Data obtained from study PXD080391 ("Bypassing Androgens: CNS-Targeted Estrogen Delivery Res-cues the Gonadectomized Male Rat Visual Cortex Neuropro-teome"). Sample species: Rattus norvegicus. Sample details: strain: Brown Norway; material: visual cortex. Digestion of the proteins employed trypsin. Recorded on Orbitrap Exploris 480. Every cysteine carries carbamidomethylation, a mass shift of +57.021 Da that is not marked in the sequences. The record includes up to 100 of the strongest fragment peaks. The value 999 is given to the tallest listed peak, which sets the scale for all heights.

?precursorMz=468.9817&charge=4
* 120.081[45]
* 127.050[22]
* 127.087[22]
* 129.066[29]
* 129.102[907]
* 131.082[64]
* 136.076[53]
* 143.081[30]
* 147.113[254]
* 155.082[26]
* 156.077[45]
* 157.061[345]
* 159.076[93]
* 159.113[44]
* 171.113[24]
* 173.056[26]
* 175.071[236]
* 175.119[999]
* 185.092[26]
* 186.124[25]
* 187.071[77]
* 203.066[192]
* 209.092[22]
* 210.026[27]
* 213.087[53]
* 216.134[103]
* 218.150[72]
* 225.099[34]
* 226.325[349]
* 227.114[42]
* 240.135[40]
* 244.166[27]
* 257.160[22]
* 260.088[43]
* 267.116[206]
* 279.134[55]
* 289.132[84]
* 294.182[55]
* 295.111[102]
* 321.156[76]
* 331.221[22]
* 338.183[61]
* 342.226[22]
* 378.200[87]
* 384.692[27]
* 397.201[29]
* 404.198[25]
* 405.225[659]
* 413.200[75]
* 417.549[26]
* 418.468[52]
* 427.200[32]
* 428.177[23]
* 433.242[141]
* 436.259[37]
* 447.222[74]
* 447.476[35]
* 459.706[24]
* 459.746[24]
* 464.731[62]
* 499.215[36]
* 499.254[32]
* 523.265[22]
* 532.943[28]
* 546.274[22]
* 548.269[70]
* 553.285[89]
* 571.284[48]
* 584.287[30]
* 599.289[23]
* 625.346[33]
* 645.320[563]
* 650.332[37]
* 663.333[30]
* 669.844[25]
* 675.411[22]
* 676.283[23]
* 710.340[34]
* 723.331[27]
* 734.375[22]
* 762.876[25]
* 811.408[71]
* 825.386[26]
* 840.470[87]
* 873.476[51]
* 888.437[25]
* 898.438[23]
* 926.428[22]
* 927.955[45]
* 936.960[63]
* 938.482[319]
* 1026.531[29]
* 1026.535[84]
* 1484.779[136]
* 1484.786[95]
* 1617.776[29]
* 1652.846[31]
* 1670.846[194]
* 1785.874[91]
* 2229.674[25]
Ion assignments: 147.113 is y1+ +K, 218.150 is y2+ +A, 433.242 is y4+ +SQ, 548.269 is y5+ +D, 645.320 is y6+ +P, 650.332 is y12++, 1484.779 is y14+ +GK, 1670.846 is y16+ +GE, 418.468 is y16++++, 1785.874 is y17+ +D, 447.222 is y17++++, 203.066 is b2+ +SD, 260.088 is b3+ +G, 663.333 is b13++, 129.102 is y1-H2O+, 734.375 is y14-NH3++, 1652.846 is y16-H2O+, 175.071 is a2+, 464.731 is p-NH3++++, 936.960 is p++, 342.226 is internal-GKR, 428.177 is internal-PDSQ, 499.215 is internal-PDSQA, 499.254 is internal-PGESK, 447.476 is y17++++ isotope
Call: SDGEGKRPGESKPDSQAK (firm)
Formula: C75H125N25O31; Theoretical neutral mass: 1871.8973 Da; Error: +0.2 ppm; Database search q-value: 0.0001; Organism: Rattus norvegicus; Precursor neutral mass: 1871.898 Da